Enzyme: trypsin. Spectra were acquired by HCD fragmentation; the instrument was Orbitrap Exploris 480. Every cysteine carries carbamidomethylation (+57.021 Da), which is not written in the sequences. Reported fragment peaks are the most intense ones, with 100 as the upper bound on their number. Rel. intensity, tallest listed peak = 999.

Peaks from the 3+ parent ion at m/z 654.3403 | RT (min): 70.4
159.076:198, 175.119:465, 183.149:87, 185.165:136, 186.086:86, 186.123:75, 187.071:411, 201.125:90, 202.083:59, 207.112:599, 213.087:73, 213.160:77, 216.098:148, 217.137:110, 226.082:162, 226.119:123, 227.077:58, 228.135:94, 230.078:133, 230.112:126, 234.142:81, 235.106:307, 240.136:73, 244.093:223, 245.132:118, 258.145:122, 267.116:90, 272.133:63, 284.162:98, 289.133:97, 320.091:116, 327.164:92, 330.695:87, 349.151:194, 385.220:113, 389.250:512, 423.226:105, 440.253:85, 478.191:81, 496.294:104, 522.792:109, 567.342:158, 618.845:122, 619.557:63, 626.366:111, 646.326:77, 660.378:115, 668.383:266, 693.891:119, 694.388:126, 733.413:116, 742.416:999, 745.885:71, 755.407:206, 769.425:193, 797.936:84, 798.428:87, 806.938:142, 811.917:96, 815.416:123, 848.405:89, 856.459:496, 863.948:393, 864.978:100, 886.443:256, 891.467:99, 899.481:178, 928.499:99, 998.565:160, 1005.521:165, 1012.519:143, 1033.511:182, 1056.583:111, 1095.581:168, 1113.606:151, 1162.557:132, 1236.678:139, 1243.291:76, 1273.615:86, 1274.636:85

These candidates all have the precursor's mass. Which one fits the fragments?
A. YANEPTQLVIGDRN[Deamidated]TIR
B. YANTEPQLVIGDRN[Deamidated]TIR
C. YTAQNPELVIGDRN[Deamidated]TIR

YANEPTQLVIGDRN[Deamidated]TIR, labeled A. Matches (b and y ions) = 13 for A, 10 for B and 6 for C.

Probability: 95%
Assignments: y1 at 175.119, y3-H2O 2+ at 186.123, a2 at 207.112, b2 at 235.106, internal-PTQ at 327.164, y5 2+ at 330.695, b3 at 349.151, y3 at 389.250, internal-PTQL at 440.253, b4 at 478.191, y9 2+ at 522.792, y5 at 660.378, y12 2+ at 693.891, y12 2+ isotope at 694.388, y13-H2O 2+ at 733.413, y13 2+ at 742.416, y14-H2O 2+ at 797.936, y14-NH3 2+ at 798.428, y14 2+ at 806.938, y7-NH3 at 815.416, y15 2+ at 863.948, y16 2+ at 899.481, y8-NH3 at 928.499